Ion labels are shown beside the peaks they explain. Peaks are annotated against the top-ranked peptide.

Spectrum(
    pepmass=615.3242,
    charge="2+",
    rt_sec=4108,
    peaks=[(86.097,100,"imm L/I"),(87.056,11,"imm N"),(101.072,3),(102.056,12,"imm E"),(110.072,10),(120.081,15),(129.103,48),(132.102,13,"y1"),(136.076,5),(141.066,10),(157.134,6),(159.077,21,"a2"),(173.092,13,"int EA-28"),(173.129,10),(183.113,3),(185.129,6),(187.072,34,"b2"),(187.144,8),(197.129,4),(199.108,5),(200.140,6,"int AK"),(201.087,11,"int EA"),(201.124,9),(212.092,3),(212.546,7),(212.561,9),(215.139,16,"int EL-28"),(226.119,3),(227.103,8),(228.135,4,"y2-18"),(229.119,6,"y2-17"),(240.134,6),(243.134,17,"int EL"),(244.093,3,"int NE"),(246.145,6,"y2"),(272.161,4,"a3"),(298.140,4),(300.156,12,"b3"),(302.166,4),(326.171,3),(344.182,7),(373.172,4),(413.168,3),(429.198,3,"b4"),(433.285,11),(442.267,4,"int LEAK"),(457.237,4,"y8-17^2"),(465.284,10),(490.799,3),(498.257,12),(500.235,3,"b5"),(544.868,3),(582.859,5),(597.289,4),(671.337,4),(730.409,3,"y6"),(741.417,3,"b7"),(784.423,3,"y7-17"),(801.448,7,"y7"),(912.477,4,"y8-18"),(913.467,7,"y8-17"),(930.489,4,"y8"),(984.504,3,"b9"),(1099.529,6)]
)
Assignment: GELEAKLNENL [99%]
PTMs: none; Molecular formula: C52H88N14O20; Calculated mass: 1228.6299 Da; Mass error: +3.2 ppm; Matched intensity: 57%; Backbone bonds with an ion: 7 of 10; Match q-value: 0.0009; Observed mass: 1228.634 Da

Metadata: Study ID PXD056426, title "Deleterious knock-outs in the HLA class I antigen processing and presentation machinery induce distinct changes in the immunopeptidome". Organism: Homo sapiens. The study examines how knocking out single genes of the HLA class I antigen processing and presentation machinery (B2M, TAP1, TAP2, TAPBP, IRF2, PDIA3, ERAP1, GANAB, SPPL3, CANX, CALR) in isogenic HAP1 cells changes the presented immunopeptidome compared with wild type cells. Three biological replicates per clone were immunoprecipitated for HLA-I peptides and measured by DDA and DIA, alongside shotgun proteomics. Recorded for this sample: strain: HAP1; material: cultured cells; extract: HLA class I immunopeptides (W6/32 immunoprecipitation). Enzyme field: none; sample not digested. Tandem mass spectra were obtained on Q Exactive HF by means of HCD fragmentation.